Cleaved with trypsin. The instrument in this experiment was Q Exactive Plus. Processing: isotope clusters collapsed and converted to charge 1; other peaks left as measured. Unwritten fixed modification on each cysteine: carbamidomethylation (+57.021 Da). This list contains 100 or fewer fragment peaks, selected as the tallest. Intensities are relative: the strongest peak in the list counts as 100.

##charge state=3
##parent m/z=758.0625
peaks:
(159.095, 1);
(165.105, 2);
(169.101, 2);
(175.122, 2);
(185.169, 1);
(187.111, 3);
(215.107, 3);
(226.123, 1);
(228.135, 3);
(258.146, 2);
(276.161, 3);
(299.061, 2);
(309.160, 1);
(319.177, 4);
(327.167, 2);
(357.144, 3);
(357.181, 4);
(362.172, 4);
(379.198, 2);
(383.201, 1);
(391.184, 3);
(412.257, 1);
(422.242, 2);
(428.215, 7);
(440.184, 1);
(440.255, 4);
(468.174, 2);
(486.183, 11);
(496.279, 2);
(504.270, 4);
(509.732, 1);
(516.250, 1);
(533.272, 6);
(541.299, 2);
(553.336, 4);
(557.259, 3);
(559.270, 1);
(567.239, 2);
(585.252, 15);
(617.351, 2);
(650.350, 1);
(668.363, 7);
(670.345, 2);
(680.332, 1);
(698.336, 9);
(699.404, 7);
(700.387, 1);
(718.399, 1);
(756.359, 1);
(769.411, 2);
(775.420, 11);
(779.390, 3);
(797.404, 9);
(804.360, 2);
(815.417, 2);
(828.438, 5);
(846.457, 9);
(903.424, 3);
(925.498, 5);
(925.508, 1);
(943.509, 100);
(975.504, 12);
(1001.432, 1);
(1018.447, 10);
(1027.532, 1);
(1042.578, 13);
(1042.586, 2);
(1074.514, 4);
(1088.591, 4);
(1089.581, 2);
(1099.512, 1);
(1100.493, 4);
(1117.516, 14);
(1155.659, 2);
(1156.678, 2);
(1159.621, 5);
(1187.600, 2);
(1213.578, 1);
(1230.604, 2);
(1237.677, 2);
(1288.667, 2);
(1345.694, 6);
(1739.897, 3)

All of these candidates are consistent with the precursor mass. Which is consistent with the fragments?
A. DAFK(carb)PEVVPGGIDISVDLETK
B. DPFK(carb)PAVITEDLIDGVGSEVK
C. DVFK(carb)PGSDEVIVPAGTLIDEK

Answer: C
Totals of matched b and y ions: 0 for A, 0 for B and 16 for C.

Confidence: 0.90
Annotation:
258.146 y2-H2O
319.177 int FK(carb)
327.167 int PAGT
362.172 b3
391.184 y3
486.183 int PGSDE
504.270 y4
509.732 b9++
516.250 b4-NH3
533.272 b4
553.336 int PAGTLI
585.252 int PGSDEV
617.351 y5
700.387 y6-H2O
718.399 y6
775.420 y7
846.457 y8
925.498 y9-H2O
943.509 y9
1018.447 b9
1042.578 y10
1099.512 b10-H2O
1100.493 b10-NH3
1117.516 b10
1155.659 y11
1213.578 b11-NH3
1230.604 b11
1739.897 y17